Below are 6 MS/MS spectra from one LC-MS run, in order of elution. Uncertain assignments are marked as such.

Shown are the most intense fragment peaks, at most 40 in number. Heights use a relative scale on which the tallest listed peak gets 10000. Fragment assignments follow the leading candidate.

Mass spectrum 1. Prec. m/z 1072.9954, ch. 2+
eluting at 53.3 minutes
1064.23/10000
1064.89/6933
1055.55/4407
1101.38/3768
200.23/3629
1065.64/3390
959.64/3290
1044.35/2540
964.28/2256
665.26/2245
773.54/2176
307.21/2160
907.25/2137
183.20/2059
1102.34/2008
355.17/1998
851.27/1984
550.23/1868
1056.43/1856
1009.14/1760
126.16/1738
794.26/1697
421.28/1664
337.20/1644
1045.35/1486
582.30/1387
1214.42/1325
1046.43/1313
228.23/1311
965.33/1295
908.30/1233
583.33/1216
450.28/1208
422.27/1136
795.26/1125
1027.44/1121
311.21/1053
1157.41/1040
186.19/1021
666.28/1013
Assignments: 307.21 is y2 +C[Carbamidomethyl]K; 421.28 is y3 +N; 550.23 is y4 +E; 665.26 is y5 +D; 794.26 is y6 +E; 907.25 is y7 +L; 1101.38 is y8 +H[Carbamidomethyl]; 1214.42 is y9 +L; 773.54 is y12++ +TTE; 959.64 is y16++; 1009.14 is y17++ +V; 228.23 is b2 +QV; 1044.35 is b10; 355.17 is b4-NH3; 582.30 is b6-H2O; 1027.44 is b10-NH3; 200.23 is a2; 1064.23 is precursor-H2O++; 1064.89 is precursor-NH3++; 666.28 is y5 13C; 795.26 is y6 13C; 908.30 is y7 13C; 1045.35 is b10 13C; 1102.34 is y8 13C
Possible peptides:
* QVGSLDTTELH[Carbamidomethyl]LEDENC[Carbamidomethyl]K - 0.50
* QVGSLDTTELHLE[Carbamidomethyl]DENC[Carbamidomethyl]K - 0.15
* QVGSLDTTE[Carbamidomethyl]LHLEDENC[Carbamidomethyl]K - 0.05
The peaks do not settle the modification site.
Neutral mass: 2143.976 Da

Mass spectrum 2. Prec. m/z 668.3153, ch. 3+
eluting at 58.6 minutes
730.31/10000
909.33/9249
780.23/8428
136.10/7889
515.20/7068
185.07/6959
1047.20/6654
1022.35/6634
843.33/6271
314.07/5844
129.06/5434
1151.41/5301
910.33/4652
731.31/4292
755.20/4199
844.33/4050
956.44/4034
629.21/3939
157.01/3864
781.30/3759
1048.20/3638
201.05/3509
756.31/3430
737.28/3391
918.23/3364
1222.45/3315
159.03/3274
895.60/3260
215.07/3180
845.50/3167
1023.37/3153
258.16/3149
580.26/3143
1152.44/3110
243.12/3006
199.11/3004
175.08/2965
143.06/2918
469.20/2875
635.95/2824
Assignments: 175.08 is y1 +R; 515.20 is y4 +PGW; 258.16 is y4++; 629.21 is y5 +N; 730.31 is y6 +T; 843.33 is y7 +L; 956.44 is y8 +I; 314.07 is b5++; 755.20 is b6 +Q; 918.23 is b7 +Y; 157.01 is y1-H2O; 136.10 is immonium Y; 159.03 is immonium W; 731.31 is y6 13C; 844.33 is y7 13C
Possible peptides:
* EH[Carbamidomethyl]SDTQYEILTNPGWR - 0.35
* E[Carbamidomethyl]HSDTQYEILTNPGWR - 0.15
* EHSD[Carbamidomethyl]TQYEILTNPGWR - 0.10
* [Carbamidomethyl]-EHSDTQYEILTNPGWR - 0.10
The peaks do not settle the modification site.
Neutral mass: 2001.924 Da

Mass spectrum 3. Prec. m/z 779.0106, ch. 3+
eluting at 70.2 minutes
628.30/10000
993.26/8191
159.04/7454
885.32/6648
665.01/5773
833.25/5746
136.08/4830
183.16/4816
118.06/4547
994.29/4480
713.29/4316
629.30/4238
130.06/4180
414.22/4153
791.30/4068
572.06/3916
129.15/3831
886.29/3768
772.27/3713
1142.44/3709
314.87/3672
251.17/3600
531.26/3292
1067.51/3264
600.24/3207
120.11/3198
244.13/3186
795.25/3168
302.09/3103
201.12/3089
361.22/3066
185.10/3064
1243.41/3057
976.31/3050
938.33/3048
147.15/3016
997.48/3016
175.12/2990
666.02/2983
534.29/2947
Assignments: 147.15 is y1 +K; 833.25 is y7; 993.26 is y8 +C[Carbamidomethyl]; 251.17 is b2 +LH; 414.22 is b3 +Y; 600.24 is b4 +W; 713.29 is b5 +L; 885.32 is b6 +D[Carbamidomethyl]; 1243.41 is b9 +WGD; 938.33 is b14++; 136.08 is immonium Y; 159.04 is immonium W; 886.29 is b6 13C; 994.29 is y8 13C
Possible peptides:
* LHYWLD[Carbamidomethyl]WGDVC[Carbamidomethyl]NEENAEK - 0.80
* LHYWLDWGD[Carbamidomethyl]VC[Carbamidomethyl]NEENAEK - 0.05
The peaks do not settle the modification site.
Taxon: Exaiptasia diaphana
Neutral mass: 2334.010 Da

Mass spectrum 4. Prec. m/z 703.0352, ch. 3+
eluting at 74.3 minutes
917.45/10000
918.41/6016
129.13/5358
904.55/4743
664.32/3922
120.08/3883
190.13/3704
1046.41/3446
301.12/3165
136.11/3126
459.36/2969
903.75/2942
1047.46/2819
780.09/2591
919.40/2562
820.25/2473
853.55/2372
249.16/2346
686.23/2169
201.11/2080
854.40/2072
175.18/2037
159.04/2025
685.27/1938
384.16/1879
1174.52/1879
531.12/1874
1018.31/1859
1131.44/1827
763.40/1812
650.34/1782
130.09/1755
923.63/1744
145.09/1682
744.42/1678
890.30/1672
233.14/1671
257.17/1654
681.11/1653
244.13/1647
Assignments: 175.18 is y1 +R; 159.04 is y3++ +AA; 664.32 is y6 +TFV; 763.40 is y7 +V; 917.45 is y9 +PG; 459.36 is y9++; 1046.41 is y10 +E; 1174.52 is y11 +K; 744.42 is y14++ +EAL; 780.09 is y15++ +A; 853.55 is y16++ +F; 903.75 is y17++ +T; 301.12 is b2 +[Carbamidomethyl]-DQ; 384.16 is b3-H2O; 145.09 is a1; 531.12 is b4-H2O or b9++; 820.25 is b7 or y8; 120.08 is immonium F; 918.41 is y9 13C; 1047.46 is y10 13C
Possible peptides:
* [Carbamidomethyl]-DQTFAEALKEPGVTFVAAR - 0.40
* D[Carbamidomethyl]QTFAEALKEPGVTFVAAR - 0.30
The peaks do not settle the modification site.
Neutral mass: 2106.084 Da

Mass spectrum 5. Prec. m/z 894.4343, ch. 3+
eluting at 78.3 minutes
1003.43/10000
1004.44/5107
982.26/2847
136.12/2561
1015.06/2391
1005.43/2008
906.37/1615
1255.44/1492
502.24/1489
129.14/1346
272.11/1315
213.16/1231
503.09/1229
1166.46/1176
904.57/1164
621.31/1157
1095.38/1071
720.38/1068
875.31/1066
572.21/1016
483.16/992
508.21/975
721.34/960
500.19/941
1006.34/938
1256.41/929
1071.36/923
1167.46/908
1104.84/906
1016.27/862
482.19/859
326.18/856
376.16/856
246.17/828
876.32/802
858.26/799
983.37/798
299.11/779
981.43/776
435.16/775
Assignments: 246.17 is y2 +AR; 508.21 is y4 +YV; 621.31 is y5 +L; 720.38 is y6 +V; 906.37 is y8 +GE; 1003.43 is y9 +P; 502.24 is y9++; 1166.46 is y10 +Y; 500.19 is b6; 299.11 is b7++ +P; 875.31 is b9 +DY; 1071.36 is b11 +PV; 981.43 is b20++; 482.19 is b6-H2O; 483.16 is b6-NH3; 858.26 is b9-NH3; 136.12 is immonium Y; 1004.44 is y9 13C; 1167.46 is y10 13C
Possible peptides:
* ASNGGLPDYPVAGGSD[Carbamidomethyl]YPGEVLYVAR - 0.30
Neutral mass: 2680.281 Da

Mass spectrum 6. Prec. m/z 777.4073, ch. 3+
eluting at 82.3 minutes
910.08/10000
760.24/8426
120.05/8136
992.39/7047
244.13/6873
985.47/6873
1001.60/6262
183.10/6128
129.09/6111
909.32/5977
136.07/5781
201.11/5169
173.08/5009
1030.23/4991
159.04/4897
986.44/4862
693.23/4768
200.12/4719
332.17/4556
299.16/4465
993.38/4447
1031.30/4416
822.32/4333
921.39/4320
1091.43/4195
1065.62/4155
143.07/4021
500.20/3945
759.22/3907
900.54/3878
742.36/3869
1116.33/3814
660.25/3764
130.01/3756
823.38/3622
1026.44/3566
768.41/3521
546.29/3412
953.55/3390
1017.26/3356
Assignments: 332.17 is y2 +K[Carbamidomethyl]K; 546.29 is y4 +VD; 693.23 is y5 +F; 822.32 is y6 +E; 921.39 is y7 +V; 992.39 is y8 +A; 1091.43 is y9 +V; 909.32 is y15++; 1001.60 is y17++ +PS; 1030.23 is y18++ +G; 1065.62 is y19++ +A; 1116.33 is y20++ +T; 201.11 is b2 +VT; 129.09 is y1-H2O; 173.08 is a2; 244.13 is a3; 120.05 is immonium F; 159.04 is immonium W; 993.38 is y8 13C
Possible peptides:
* VTAGPSPNLDWTVAVEFVDK[Carbamidomethyl]K - 0.40
* VTAGPSPNLDWTVAVEFVD[Carbamidomethyl]KK - 0.30
* VTAGPSPNLDWTVAVE[Carbamidomethyl]FVDKK - 0.05
The peaks do not settle the modification site.
Neutral mass: 2329.200 Da

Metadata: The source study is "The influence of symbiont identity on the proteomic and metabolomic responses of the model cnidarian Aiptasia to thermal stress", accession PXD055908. Source species: Exaiptasia diaphana. The sample: material: host tissue fraction (symbionts removed). The protein sample was treated with trypsin for digestion. Mass spectrometer Orbitrap Fusion Lumos, fragmentation HCD. Fragment m/z values are accurate only to about 0.5.